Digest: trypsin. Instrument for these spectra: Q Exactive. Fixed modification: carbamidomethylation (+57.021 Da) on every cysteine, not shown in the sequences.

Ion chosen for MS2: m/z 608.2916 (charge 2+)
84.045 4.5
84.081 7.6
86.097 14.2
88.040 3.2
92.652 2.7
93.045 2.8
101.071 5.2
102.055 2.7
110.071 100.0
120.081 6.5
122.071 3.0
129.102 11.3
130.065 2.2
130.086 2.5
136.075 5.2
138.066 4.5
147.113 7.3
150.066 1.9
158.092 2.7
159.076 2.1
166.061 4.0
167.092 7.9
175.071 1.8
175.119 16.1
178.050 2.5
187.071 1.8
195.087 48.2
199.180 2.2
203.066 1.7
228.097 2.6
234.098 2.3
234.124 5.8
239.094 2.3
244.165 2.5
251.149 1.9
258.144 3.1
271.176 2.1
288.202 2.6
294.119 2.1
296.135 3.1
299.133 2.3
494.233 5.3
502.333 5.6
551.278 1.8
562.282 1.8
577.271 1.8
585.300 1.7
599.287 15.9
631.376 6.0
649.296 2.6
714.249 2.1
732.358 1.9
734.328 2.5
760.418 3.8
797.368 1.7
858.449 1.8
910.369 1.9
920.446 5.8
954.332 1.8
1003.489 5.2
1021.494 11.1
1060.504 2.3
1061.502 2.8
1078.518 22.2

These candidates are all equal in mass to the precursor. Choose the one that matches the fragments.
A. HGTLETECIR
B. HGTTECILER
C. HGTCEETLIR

Option C: HGTCEETLIR. b and y ions that find a matching peak: 8 for A, 6 for B and 11 for C.

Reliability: high, 99%
Ion assignments:
- imm(E-H2O), 84.045
- imm(L/I), 86.097
- imm(E), 102.055
- imm(H), 110.071
- y_1-NH3, 158.092
- internal-GT, 159.076
- a_2, 167.092
- y_1, 175.119
- b_2, 195.087
- y_2-NH3, 271.176
- y_2, 288.202
- b_3, 296.135
- y_4, 502.333
- parent-H2O^2, 599.287
- y_5, 631.376
- b_6, 714.249
- y_6, 760.418
- b_8-H2O, 910.369
- y_7, 920.446
- y_8-H2O, 1003.489
- y_8, 1021.494
- y_9-H2O, 1060.504
- y_9-H2O+i, 1061.502
- y_9, 1078.518